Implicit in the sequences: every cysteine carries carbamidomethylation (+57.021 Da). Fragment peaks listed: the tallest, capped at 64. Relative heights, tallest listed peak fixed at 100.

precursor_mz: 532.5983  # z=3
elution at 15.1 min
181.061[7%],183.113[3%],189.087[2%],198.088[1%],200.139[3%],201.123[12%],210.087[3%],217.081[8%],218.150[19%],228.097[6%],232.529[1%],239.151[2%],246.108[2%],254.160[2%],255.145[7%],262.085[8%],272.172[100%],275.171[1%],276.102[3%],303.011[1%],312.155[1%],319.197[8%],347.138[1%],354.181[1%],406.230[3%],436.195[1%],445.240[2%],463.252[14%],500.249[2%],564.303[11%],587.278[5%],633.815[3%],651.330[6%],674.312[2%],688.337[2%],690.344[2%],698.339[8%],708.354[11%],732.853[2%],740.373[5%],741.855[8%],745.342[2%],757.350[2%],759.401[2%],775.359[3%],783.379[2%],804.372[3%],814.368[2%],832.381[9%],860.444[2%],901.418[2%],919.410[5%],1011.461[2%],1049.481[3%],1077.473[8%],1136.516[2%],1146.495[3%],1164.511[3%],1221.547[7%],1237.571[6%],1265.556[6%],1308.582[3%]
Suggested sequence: LSEVRDSTGSTGSTAK
Conf.: fairly high
Modifications: none
Chemical formula: C63H110N20O28
Calculated mass: 1594.7798 Da
Precursor mass error: -4.2 ppm
Intensity explained: 36%
Bond coverage: 11 of 15
Species: Leishmania mexicana
Residues whose order the peaks leave open: V4-R5, D6-T8, A15-K16
Assigned peaks: 218.150: y_2; 319.197: y_3; 406.230: y_4; 463.252: y_5; 564.303: y_6; 651.330: y_7; 708.354: y_8; 1011.461: y_11; 633.815: y_13^2; 698.339: y_14^2; 741.855: y_15^2; 201.123: b_2; 200.139: y_2-H2O; 445.240: y_5-H2O; 690.344: y_8-H2O; 732.853: y_15-H2O^2; 183.113: b_2-H2O; 312.155: b_3-H2O; 587.278: b_12-NH3^2; 228.097: int(STG-H2O); 246.108: int(STG); 500.249: int(EVRD)

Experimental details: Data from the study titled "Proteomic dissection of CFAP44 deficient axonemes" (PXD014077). The sample was obtained from Leishmania mexicana MHOM/GT/2001/U1103. Conditions of this sample: strain: MHOM/GT/2001/U1103 Cas9 T7; material: flagellar skeletons (axonemes) of promastigotes; genotype: parental (Cas9 T7); extract: detergent- and salt-insoluble flagellar skeleton fraction. The protein sample was treated with trypsin for digestion. The instrument in this experiment was Q Exactive; ions were fragmented by HCD.